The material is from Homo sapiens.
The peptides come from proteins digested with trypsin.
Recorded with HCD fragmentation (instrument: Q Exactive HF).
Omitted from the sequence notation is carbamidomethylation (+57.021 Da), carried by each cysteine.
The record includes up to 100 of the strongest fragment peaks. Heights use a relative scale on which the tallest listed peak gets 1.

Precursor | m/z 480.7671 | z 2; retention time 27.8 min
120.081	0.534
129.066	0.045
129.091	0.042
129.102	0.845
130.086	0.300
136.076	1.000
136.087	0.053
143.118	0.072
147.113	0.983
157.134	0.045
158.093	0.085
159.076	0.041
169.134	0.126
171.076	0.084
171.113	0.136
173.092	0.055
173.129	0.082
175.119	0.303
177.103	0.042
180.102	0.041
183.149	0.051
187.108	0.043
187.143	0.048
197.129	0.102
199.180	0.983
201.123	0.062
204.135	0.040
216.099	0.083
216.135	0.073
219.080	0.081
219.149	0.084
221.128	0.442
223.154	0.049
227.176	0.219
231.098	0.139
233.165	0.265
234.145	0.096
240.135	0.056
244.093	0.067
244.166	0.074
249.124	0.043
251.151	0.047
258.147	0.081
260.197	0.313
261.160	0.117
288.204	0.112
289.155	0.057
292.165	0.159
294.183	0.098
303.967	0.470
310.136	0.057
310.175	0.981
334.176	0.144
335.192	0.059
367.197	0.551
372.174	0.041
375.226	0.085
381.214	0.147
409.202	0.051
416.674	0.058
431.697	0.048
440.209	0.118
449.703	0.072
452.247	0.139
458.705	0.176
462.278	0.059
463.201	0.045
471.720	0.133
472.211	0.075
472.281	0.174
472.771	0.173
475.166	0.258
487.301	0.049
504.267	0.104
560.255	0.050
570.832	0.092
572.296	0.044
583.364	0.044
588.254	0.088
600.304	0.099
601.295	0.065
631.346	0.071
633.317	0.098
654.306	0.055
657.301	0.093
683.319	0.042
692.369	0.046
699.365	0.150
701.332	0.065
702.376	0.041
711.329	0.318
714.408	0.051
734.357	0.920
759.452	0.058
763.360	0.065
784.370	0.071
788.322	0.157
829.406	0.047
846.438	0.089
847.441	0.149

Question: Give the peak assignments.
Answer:
ion	m/z
y1	147.11
y2	260.20
y3	375.23
y4	504.27
y6	734.36
y7	847.44
b2	227.18
b6	701.33
y1-18	129.10
y1-17	130.09
b6-18	683.32
a2	199.18
TEED internal	475.17

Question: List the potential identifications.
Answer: LITEEDLK (99%)

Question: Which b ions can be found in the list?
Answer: b2 and b6.

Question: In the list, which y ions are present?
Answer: y1, y2, y3, y4, y6 and y7.